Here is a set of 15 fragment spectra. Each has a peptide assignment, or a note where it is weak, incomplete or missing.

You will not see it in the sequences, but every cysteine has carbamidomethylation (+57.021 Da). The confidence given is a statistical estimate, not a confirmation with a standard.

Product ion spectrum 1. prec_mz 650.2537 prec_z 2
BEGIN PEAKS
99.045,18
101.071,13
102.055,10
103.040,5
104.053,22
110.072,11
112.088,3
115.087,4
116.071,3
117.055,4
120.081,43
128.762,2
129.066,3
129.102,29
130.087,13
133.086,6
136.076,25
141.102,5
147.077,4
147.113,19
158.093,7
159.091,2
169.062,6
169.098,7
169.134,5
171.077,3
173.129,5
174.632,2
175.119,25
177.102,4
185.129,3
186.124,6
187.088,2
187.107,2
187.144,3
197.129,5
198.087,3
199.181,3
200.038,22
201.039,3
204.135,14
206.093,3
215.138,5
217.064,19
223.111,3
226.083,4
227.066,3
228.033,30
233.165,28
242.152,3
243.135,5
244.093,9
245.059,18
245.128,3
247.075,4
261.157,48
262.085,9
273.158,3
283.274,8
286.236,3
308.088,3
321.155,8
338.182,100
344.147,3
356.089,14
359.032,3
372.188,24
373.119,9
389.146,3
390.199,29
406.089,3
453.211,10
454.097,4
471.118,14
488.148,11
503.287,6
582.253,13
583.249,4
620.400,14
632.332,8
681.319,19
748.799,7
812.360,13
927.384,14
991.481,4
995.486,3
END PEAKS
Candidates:
#1 N[-17.0265]M[+15.9949]QDMVEDYR | 65%
#2 NM[+15.9949]Q[-17.0265]DMVEDYR | 10%
The fragments leave the site open.
Assigned peaks (top candidate): 101.071 immonium Q; 102.055 immonium E; 104.053 immonium M; 112.088 immonium R-NH3; 136.076 immonium Y; 158.093 y1-NH3; 175.119 y1; 217.064 a2; 228.033 b2-NH3; 244.093 int. QD; 245.059 b2; 247.075 int. DM; 321.155 y2-NH3; 338.182 y2; 344.147 int. VED; 356.089 b3-NH3; 373.119 b3; 453.211 y3; 471.118 b4-NH3; 488.148 b4; 582.253 y4; 681.319 y5; 812.360 y6; 927.384 y7

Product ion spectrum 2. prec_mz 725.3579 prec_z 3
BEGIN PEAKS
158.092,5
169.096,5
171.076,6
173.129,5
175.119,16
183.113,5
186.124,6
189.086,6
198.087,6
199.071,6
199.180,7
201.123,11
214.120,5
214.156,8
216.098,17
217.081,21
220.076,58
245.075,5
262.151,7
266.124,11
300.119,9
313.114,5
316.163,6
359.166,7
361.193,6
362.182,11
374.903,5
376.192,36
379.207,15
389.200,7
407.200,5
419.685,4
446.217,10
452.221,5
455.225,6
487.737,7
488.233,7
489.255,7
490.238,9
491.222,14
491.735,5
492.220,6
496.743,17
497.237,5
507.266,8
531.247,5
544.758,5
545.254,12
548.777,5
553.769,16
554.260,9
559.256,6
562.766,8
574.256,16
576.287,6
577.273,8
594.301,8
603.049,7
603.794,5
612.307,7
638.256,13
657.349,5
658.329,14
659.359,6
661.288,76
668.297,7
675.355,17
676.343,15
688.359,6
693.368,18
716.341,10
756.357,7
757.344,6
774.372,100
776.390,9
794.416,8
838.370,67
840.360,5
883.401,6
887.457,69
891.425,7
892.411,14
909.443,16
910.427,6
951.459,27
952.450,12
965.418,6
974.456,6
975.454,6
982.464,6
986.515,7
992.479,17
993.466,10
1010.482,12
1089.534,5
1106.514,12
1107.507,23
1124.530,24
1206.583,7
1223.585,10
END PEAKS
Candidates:
#1 QIHQSVTDTNVILSM[+15.9949]DNSR | 99%
Modified residues: oxidation on M15
Chemical formula: C88H148N28O34S
Assigned peaks: 158.092 y1-NH3; 173.129 int. VT-CO; 175.119 y1; 183.113 int. VT-H2O; 186.124 int. NV-CO; 189.086 int. TD-CO; 198.087 int. QS-H2O; 199.071 int. TD-H2O; 201.123 int. VT; 214.120 int. NV; 214.156 a2; 216.098 int. QS; 217.081 int. TD; 262.151 y2; 266.124 int. HQ; 359.166 y3-NH3; 361.193 b3-H2O; 362.182 b3-NH3; 376.192 y3; 379.207 b3; 389.200 b7-NH3^2+; 419.685 y7^2+; 446.217 b8-H2O^2+; 455.225 b8^2+; 489.255 b4-H2O; 490.238 b4-NH3; 491.222 y4; 496.743 b9-H2O^2+; 497.237 b9-NH3^2+; 507.266 b4; 553.769 b10-H2O^2+; 554.260 b10-NH3^2+; 562.766 b10^2+; 574.256 y5-CH4SO; 576.287 b5-H2O; 577.273 b5-NH3; 594.301 b5; 603.794 b11-NH3^2+; 612.307 b11^2+; 638.256 y5; 661.288 y6-CH4SO; 675.355 b6-H2O; 676.343 b6-NH3; 693.368 b6; 774.372 y7-CH4SO; 776.390 b7-H2O; 794.416 b7; 838.370 y7; 887.457 y8-CH4SO; 891.425 b8-H2O; 892.411 b8-NH3; 909.443 b8; 951.459 y8; 992.479 b9-H2O; 993.466 b9-NH3; 1010.482 b9; 1106.514 b10-H2O; 1107.507 b10-NH3; 1124.530 b10; 1206.583 b11-NH3; 1223.585 b11

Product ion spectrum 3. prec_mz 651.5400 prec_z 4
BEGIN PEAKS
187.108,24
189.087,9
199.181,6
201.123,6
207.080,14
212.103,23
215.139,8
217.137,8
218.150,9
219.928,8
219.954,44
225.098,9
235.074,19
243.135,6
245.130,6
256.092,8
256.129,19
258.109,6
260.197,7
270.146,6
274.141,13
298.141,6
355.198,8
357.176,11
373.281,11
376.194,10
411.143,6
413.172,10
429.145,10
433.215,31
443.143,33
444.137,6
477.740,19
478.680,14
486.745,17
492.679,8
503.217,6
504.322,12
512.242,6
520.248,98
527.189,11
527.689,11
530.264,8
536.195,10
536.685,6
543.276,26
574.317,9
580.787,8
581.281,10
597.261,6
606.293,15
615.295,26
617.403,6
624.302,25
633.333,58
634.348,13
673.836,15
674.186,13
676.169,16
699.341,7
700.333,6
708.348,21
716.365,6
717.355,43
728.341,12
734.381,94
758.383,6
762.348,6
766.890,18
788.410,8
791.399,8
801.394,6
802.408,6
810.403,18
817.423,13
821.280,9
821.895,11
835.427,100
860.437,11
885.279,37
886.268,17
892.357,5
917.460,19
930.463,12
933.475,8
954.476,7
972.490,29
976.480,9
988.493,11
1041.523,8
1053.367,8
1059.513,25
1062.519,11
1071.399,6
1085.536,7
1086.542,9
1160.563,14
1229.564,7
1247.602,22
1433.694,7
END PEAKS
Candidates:
#1 M[+15.9949]SGECAPNVSVSVSTSHTTISGGGSR plus a sodium ion in place of a proton (+21.982 Da), site not determined | 90%
Assigned peaks: 187.108 int. VS; 189.087 int. ST; 201.123 int. IS; 207.080 a2; 212.103 int. PN; 215.139 int. TI; 225.098 int. SH; 235.074 b2; 256.129 int. SVS-H2O; 274.141 int. SVS; 376.194 y4; 433.215 y5; 477.740 y10-H2O^2+; 486.745 y10^2+; 503.217 y6-NH3; 520.248 y6; 530.264 y11^2+; 580.787 y12^2+; 615.295 y13-H2O^2+; 624.302 y13^2+; 633.333 y7; 673.836 y14^2+; 674.186 b6; 708.348 y15-H2O^2+; 716.365 y8-H2O; 717.355 y15^2+; 734.381 y8; 758.383 y16-NH3^2+; 766.890 y16^2+; 801.394 y17-H2O^2+; 810.403 y17^2+; 817.423 y9-H2O; 835.427 y9; 885.279 b8; 954.476 y10-H2O; 972.490 y10; 1041.523 y11-H2O; 1053.367 b10-H2O; 1059.513 y11; 1071.399 b10; 1160.563 y12; 1247.602 y13; 1433.694 y15

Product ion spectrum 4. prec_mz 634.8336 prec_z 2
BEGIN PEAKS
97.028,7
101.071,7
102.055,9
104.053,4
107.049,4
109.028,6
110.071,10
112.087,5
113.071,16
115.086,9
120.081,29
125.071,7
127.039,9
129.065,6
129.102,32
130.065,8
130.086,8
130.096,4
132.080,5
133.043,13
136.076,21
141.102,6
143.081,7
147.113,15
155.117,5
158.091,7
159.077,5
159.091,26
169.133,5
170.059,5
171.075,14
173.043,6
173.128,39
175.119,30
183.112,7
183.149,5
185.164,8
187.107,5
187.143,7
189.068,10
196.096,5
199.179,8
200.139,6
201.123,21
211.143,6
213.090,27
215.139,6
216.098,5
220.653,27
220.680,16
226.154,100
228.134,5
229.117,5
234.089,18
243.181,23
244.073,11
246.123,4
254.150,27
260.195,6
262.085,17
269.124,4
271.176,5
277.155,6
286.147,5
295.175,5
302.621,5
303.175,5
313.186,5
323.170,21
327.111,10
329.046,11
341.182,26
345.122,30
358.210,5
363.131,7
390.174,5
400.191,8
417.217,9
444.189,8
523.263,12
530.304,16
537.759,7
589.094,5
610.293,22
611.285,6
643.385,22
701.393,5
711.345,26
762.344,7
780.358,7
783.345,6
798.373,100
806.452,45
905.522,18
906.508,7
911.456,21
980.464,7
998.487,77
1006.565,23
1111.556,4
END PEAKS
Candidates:
#1 CTTVYLINQR isolated at M+1 | 90%
Modified residues: only the fixed ones
Chemical formula: C54H90N16O17S
Assigned peaks: 101.071 immonium Q; 112.087 immonium R-NH3; 133.043 a1; 136.076 immonium Y; 158.091 y1-NH3; 175.119 y1; 234.089 a2; 244.073 b2-H2O; 262.085 b2; 286.147 y2-NH3; 303.175 y2; 345.122 b3-H2O; 363.131 b3; 400.191 y3-NH3; 417.217 y3; 444.189 b4-H2O; 530.304 y4; 643.385 y5; 806.452 y6; 905.522 y7; 1006.565 y8

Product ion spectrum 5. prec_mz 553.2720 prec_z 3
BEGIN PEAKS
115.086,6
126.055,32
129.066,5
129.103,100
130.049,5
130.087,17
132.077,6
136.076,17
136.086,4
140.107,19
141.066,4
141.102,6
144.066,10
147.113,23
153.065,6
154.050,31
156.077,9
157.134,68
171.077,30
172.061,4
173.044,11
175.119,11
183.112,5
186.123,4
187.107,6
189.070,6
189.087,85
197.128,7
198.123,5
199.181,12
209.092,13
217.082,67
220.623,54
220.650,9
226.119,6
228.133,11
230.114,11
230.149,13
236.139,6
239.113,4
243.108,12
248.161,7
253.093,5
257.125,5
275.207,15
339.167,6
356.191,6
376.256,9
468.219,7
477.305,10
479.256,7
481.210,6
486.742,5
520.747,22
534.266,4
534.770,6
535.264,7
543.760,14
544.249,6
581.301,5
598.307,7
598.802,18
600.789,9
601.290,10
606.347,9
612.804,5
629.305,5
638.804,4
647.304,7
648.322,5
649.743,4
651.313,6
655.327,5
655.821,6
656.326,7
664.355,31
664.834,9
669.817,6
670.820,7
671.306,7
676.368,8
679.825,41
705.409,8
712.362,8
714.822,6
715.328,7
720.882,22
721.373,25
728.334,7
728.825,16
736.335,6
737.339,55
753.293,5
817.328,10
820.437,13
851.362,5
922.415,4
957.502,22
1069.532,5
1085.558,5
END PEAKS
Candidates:
#1 SELN[+0.9840]QQHDVETTKK | 65%
#2 SELNQ[+0.9840]QHDVETTKK | 25%
#3 SELNQQ[+0.9840]HDVETTKK | 5%
The fragments leave the site open.
Assigned peaks (top candidate): 129.103 y1-H2O; 130.087 y1-NH3; 147.113 y1; 189.087 a2; 217.082 b2; 230.149 y4-H2O^2+; 275.207 y2; 376.256 y3; 477.305 y4; 479.256 y8^2+; 534.770 y9-NH3^2+; 598.307 y10-H2O^2+; 598.802 y10-NH3^2+; 606.347 y5; 655.821 y11-H2O^2+; 656.326 y11-H2O^2+ isotope; 664.834 y11^2+; 705.409 y6; 712.362 y12-H2O^2+; 721.373 y12^2+; 820.437 y7; 957.502 y8; 1085.558 y9

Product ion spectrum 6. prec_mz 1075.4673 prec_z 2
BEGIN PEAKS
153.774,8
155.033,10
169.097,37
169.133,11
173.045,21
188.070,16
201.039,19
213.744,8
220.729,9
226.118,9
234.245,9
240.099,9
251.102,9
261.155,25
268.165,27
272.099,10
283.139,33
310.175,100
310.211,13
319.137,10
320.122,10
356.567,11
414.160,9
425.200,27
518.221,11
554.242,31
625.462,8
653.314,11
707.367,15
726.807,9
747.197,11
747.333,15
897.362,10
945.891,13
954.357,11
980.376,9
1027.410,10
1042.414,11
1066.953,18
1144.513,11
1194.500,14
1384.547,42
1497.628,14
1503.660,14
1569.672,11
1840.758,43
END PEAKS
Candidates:
#1 TSQNSELNNMQDLVEDYK, carrying a sodium ion in place of a proton (+21.982 Da) at an undetermined site | 40%
Assigned peaks: 251.102 int. D[+21.9819]L; 310.175 y2; 414.160 b4-NH3; 425.200 y3; 518.221 b5; 554.242 y4; 653.314 y5; 1066.953 parent-NH3^2+; 1144.513 y9-H2O; 1384.547 b12; 1497.628 b13; 1503.660 y12; 1840.758 b16

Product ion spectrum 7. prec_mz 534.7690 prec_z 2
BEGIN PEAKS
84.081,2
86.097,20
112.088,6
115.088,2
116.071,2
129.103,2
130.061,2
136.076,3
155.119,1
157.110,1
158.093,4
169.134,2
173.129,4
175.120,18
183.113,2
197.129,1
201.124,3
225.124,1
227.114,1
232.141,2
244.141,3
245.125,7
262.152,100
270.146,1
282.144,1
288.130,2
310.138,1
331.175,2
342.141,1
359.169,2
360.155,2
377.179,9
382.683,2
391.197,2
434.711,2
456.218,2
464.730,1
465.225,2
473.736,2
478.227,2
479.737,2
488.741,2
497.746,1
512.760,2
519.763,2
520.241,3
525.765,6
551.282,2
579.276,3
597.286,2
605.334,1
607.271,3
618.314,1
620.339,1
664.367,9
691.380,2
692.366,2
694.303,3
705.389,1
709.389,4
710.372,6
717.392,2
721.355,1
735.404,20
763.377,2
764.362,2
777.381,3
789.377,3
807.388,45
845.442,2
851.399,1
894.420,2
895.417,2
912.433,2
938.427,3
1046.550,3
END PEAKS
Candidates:
#1 TIDINDLSR with a sodium ion in place of a proton (+21.982 Da) (unlocalised) | 75%
Assigned peaks: 86.097 immonium L/I; 112.088 immonium R-NH3; 157.110 y1-H2O; 158.093 y1-NH3; 173.129 int. LS-CO; 175.120 y1; 183.113 int. LS-H2O; 197.129 b2-H2O; 201.124 int. LS; 244.141 y2-H2O; 245.125 y2-NH3; 262.152 y2; 478.227 int. ID[+21.9819]IN; 525.765 parent-H2O^2+; 551.282 a5; 579.276 b5; 694.303 b6; 717.392 y6; 789.377 b7-H2O; 807.388 b7; 894.420 b8

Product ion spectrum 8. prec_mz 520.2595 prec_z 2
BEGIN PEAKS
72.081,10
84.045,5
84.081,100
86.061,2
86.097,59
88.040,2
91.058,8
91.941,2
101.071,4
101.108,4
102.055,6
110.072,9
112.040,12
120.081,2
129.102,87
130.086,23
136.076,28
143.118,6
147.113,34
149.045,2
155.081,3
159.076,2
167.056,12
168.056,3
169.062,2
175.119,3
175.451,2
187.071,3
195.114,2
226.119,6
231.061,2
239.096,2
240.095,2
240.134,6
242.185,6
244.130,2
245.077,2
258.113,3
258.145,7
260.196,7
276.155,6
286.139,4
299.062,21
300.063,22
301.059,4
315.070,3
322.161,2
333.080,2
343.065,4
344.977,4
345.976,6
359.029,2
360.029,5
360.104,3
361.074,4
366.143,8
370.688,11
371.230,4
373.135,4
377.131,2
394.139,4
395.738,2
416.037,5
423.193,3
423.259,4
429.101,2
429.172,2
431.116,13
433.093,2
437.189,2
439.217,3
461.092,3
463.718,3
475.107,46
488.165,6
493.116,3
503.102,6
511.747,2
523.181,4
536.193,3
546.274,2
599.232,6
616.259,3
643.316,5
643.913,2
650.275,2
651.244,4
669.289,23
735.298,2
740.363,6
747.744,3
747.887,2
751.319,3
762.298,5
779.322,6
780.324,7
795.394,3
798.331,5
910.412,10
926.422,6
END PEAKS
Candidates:
#1 KDDEQYIK isolated at M+1 | 98%
Modified residues: none
Chemical formula: C45H71N11O17
Assigned peaks: 84.045 immonium E-H2O; 84.081 immonium K-NH3; 86.097 immonium L/I; 88.040 immonium D; 101.071 immonium Q; 101.108 a1; 102.055 immonium E; 129.102 y1-H2O; 130.086 y1-NH3; 136.076 immonium Y; 147.113 y1; 226.119 b2-H2O; 242.185 y2-H2O; 244.130 b2; 260.196 y2; 360.104 int. DDE; 373.135 int. DEQ; 423.259 y3; 488.165 int. DDEQ; 599.232 b5-NH3; 616.259 b5; 762.298 b6-NH3; 779.322 b6; 780.324 b6 isotope; 795.394 y6; 910.412 y7

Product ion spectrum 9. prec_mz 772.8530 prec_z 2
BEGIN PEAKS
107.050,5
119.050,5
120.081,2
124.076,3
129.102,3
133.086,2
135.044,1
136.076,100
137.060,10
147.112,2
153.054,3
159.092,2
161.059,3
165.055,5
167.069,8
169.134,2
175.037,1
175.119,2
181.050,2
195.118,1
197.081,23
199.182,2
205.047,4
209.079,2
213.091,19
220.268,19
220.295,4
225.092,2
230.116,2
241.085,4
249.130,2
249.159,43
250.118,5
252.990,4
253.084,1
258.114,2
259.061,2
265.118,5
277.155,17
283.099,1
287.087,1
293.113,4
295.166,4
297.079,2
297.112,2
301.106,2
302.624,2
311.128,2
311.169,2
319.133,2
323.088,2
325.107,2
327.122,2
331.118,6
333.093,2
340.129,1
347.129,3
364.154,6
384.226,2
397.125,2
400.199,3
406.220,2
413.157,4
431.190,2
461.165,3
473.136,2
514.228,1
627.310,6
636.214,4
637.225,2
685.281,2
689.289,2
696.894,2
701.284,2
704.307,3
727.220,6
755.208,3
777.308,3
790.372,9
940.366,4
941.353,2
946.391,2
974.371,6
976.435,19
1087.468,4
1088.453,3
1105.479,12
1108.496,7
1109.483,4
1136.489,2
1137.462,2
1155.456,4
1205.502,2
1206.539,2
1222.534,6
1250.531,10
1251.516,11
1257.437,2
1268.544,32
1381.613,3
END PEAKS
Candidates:
#1 YLYEGEYPVNYL, carrying a sodium ion in place of a proton (+21.982 Da) at an undetermined site | 90%
Assigned peaks: 136.076 immonium Y; 249.159 a2; 265.118 int. YE-CO; 277.155 b2; 293.113 int. YE; 295.166 y2; 311.169 int. PVN; 777.308 b6; 940.366 b7; 976.435 y8; 1087.468 y9-H2O; 1088.453 y9-NH3; 1105.479 y9; 1108.496 a9; 1136.489 b9; 1222.534 a10; 1250.531 b10; 1251.516 y10-NH3; 1268.544 y10; 1381.613 y11

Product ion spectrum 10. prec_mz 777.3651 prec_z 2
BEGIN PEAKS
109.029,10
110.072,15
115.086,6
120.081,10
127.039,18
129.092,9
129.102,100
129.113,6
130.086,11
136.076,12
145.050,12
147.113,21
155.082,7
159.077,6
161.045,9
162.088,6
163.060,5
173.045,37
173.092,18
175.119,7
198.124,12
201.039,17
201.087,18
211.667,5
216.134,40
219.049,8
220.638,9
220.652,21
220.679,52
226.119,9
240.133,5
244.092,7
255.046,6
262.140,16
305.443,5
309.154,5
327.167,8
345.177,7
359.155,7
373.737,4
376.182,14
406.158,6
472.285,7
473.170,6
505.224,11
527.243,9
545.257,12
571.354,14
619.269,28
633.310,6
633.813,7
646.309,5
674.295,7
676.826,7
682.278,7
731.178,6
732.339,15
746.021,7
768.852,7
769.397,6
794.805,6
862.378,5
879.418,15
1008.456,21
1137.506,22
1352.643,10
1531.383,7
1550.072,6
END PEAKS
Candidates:
#1 AESKEEFINENDK isolated at M+1 | 99%
Modified residues: none
Chemical formula: C65H101N17O27
Assigned peaks: 120.081 immonium F; 129.102 y1-H2O; 130.086 y1-NH3; 147.113 y1; 173.092 a2; 201.087 b2; 262.140 y2; 327.167 int. ESK-H2O; 345.177 int. ESK; 359.155 y3-NH3; 376.182 y3; 406.158 int. EEF; 505.224 y4; 527.243 b5-H2O; 545.257 b5; 619.269 y5; 633.310 y10^2+; 633.813 y10^2+ isotope; 646.309 a6; 674.295 b6; 676.826 y11^2+; 879.418 y7; 1008.456 y8; 1137.506 y9; 1352.643 y11

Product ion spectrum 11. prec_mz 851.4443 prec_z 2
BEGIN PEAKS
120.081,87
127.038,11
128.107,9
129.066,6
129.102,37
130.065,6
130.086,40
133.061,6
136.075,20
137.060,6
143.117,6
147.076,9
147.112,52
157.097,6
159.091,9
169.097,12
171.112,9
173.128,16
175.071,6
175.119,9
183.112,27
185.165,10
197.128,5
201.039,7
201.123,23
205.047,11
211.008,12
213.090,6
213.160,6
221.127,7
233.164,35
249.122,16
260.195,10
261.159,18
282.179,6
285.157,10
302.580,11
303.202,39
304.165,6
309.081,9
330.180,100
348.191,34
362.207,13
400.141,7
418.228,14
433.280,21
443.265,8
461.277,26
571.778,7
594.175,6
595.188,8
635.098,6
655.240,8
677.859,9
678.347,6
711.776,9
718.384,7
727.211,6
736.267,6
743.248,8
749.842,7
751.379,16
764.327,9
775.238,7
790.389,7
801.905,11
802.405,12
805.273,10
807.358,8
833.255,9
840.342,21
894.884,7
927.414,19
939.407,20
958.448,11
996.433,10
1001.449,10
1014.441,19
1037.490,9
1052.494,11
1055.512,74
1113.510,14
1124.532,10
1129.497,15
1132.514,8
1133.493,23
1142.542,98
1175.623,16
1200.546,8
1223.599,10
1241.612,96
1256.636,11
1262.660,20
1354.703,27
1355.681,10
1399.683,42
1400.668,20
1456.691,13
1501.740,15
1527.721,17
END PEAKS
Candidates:
#1 VTFIVSPGSNFIDGVK with a sodium ion in place of a proton (+21.982 Da); the site is not settled | 90%
Assigned peaks: 120.081 immonium F; 129.102 y1-H2O; 130.086 y1-NH3; 147.112 y1; 157.097 int. GV; 173.128 a2; 183.112 b2-H2O; 185.165 int. IV-CO; 201.123 b2; 213.160 int. IV; 221.127 int. TF-CO; 233.164 int. FI-CO; 249.122 int. TF; 261.159 int. FI; 303.202 y3; 330.180 b3-H2O; 348.191 b3; 362.207 int. TFI; 433.280 a4; 443.265 b4-H2O; 461.277 b4; 571.778 y11^2+; 677.859 y13^2+; 751.379 y14^2+; 801.905 y15^2+; 802.405 y15^2+ isotope; 958.448 y9; 1037.490 y10-H2O; 1055.512 y10; 1124.532 y11-H2O; 1142.542 y11; 1223.599 y12-H2O; 1241.612 y12; 1262.660 b12; 1354.703 y13; 1399.683 b13; 1456.691 b14; 1501.740 y14

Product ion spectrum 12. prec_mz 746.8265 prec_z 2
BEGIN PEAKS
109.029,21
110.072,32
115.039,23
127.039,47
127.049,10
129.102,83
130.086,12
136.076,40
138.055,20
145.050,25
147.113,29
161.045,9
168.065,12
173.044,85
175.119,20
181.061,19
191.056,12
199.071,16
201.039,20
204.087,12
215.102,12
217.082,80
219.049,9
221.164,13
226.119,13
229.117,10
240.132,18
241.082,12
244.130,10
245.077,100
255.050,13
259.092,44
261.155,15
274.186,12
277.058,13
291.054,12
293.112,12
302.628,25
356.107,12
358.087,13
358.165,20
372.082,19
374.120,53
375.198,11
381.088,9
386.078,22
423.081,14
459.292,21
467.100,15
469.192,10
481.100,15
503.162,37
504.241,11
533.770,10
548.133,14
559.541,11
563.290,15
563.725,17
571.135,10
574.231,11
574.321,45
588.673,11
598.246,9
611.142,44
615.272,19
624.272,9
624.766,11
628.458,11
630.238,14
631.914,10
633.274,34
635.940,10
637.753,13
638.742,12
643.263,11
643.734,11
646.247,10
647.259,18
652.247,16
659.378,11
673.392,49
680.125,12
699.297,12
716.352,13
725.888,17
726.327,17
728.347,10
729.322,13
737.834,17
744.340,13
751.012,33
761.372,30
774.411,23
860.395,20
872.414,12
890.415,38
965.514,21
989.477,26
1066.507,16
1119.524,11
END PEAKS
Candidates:
#1 DEEEVEKEENNK isolated at M+1 | 99%
Modified residues: none
Chemical formula: C59H94N16O29
Assigned peaks: 129.102 y1-H2O; 130.086 y1-NH3; 147.113 y1; 217.082 a2; 244.130 y2-NH3; 245.077 b2; 261.155 y2; 356.107 b3-H2O; 374.120 b3; 375.198 y3; 503.162 b4; 504.241 y4; 615.272 y5-H2O; 633.274 y5; 744.340 y6-NH3; 761.372 y6; 872.414 y7-H2O; 890.415 y7; 989.477 y8

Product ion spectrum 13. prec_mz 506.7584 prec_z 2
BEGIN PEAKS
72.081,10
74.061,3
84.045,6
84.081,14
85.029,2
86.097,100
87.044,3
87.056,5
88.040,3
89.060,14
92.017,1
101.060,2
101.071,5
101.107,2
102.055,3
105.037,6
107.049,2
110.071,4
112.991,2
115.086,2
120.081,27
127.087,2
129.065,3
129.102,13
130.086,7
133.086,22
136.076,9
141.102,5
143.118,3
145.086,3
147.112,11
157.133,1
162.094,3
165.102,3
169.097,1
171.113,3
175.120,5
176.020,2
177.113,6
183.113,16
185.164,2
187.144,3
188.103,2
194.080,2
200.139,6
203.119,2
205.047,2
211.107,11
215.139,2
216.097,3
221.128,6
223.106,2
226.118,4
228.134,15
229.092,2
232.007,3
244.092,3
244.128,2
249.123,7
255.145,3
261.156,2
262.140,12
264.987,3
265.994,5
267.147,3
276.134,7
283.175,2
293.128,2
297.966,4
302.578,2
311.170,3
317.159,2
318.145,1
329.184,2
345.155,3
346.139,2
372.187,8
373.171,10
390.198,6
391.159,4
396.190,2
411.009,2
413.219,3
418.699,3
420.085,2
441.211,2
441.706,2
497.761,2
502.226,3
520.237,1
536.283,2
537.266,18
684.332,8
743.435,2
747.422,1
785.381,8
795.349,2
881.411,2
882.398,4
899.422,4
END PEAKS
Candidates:
#1 LNTFFQN[+0.9840]K | 95%
#2 LNTFFQ[+0.9840]NK | 5%
The fragments leave the site open.
Modified residues: deamidation on N7
Chemical formula: C47H69N11O14
Assigned peaks (top candidate): 74.061 immonium T; 84.045 immonium Q-NH3; 84.081 immonium K-NH3; 86.097 immonium L/I; 87.056 immonium N; 101.071 immonium Q; 101.107 immonium K; 120.081 immonium F; 129.102 y1-H2O; 130.086 y1-NH3; 147.112 y1; 188.103 int. NT-CO; 200.139 a2; 211.107 b2-NH3; 216.097 int. NT; 221.128 int. TF-CO; 228.134 b2; 244.092 int. QN[+0.9840]; 244.128 y2-H2O; 249.123 int. TF; 262.140 y2; 276.134 int. FQ; 311.170 b3-H2O; 329.184 b3; 372.187 y3-H2O; 373.171 y3-NH3; 390.198 y3; 391.159 int. FQN[+0.9840]; 396.190 int. TFF; 441.211 y7-H2O^2+; 441.706 y7-NH3^2+; 520.237 y4-NH3; 537.266 y4; 684.332 y5; 785.381 y6; 881.411 y7-H2O; 882.398 y7-NH3; 899.422 y7

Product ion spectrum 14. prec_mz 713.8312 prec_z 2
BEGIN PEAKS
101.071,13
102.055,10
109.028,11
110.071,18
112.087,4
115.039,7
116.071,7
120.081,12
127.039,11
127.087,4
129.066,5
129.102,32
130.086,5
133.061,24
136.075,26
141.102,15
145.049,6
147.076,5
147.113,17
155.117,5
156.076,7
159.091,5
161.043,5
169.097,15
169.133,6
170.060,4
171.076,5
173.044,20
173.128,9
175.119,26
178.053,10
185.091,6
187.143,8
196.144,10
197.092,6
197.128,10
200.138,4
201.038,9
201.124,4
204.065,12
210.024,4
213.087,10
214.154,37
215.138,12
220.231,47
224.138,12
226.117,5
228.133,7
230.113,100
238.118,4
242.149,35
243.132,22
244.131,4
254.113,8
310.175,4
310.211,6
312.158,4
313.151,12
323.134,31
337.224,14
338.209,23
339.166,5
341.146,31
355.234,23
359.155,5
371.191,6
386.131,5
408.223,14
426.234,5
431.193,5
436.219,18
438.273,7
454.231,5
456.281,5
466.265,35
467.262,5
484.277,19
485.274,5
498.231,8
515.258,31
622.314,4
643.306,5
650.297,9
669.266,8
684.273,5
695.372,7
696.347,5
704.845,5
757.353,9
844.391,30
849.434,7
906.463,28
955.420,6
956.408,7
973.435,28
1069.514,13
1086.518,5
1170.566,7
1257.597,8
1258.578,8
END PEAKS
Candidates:
#1 VN[-17.0265]GSIESNQPNER | 70%
Assigned peaks: 101.071 immonium Q; 102.055 immonium E; 112.087 immonium R-NH3; 169.097 a2; 175.119 y1; 197.092 b2; 226.117 a3; 254.113 b3; 313.151 a4; 323.134 b4-H2O; 341.146 b4; 426.234 a5; 436.219 b5-H2O; 454.231 b5; 498.231 y4-NH3; 515.258 y4; 757.353 y6; 844.391 y7; 955.420 y8-H2O; 956.408 y8-NH3; 973.435 y8; 1086.518 y9

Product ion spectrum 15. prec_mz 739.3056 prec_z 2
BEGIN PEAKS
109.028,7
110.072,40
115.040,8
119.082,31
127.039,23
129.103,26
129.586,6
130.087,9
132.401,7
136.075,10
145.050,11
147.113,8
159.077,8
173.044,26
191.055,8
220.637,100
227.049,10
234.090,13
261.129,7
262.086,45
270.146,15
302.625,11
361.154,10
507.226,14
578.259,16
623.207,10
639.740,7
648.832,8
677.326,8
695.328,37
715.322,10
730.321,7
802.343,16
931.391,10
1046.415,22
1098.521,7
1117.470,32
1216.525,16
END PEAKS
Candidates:
#1 TCVADESHAGCE[+14.0157]K | 90%
Modified residues: methylation on E12
Chemical formula: C57H92N18O24S2
Assigned peaks: 110.072 immonium H; 129.103 y1-H2O; 130.087 y1-NH3; 147.113 y1; 234.090 a2; 262.086 b2; 361.154 b3; 507.226 y4; 578.259 y5; 715.322 y6; 802.343 y7; 931.391 y8; 1046.415 y9; 1117.470 y10; 1216.525 y11

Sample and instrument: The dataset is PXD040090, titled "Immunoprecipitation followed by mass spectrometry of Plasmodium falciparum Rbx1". Derived from Plasmodium falciparum 3D7. Interaction partners of the Plasmodium falciparum RING-box protein Rbx1 were identified by Myc-Trap immunoprecipitation from parasites episomally expressing myc-tagged PfRbx1. Wild type D10 parasites processed the same way served as the control, with three experiments each. Conditions of this sample: treatment: Myc-Trap immunoprecipitation; extract: anti-Myc immunoprecipitate eluate. The peptides result from digestion with trypsin. The fragmentation method was HCD, and the measurements were made on Q Exactive HF.